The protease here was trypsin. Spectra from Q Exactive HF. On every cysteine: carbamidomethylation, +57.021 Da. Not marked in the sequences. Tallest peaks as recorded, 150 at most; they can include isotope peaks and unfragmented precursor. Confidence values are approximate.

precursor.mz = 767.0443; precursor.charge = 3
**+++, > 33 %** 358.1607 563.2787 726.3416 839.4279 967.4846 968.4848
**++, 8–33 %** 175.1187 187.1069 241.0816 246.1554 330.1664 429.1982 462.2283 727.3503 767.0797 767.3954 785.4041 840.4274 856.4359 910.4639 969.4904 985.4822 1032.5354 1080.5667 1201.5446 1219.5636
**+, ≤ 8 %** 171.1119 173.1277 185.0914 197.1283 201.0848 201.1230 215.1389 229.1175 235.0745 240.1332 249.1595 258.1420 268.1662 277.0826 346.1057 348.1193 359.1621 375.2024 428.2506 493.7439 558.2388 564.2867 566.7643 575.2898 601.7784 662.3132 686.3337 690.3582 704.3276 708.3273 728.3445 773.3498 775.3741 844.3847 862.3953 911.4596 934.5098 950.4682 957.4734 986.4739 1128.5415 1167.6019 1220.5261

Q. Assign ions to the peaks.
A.
175.1187: y1 +R
246.1554: y2 +A
375.2024: y3 +E
462.2283: y4 +S
563.2787: y5 +T
726.3416: y6 +Y
839.4279: y7 +L
910.4639: y8 +A
967.4846: y9 +G
1080.5667: y10 +L
1167.6019: y11 +S
358.1607: b3 +(+42.01)-TDV
429.1982: b4 +A
558.2388: b5 +E
686.3337: b6 +K
785.4041: b7 +V
856.4359: b8 +A
985.4822: b9 +E
566.7643: b10++ +M(+15.99)
1219.5636: b11 +S
708.3273: y6-H2O
241.0816: b2-H2O
1201.5446: b11-H2O
330.1664: a3
171.1119: int. VA
173.1277: int. SL-CO
201.1230: int. SL
235.0745: int. M(+15.99)S
428.2506: int. VAEK
359.1621: b3 iso1
564.2867: y5 iso1
727.3503: y6 iso1
840.4274: y7 iso1
911.4596: y8 iso1
968.4848: y9 iso1
969.4904: y9 iso2

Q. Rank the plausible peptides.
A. (+42.01)-TDVAEKVAEM(+15.99)SLGALYTSEAR, probability 99%

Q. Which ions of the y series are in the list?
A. y1, y2, y3, y4, y5, y6, y7, y8, y9, y10 and y11.

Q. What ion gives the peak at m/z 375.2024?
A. The peak at m/z 375.2024 comes from y3, that is, the last 3 residues (EAR), charge 1+.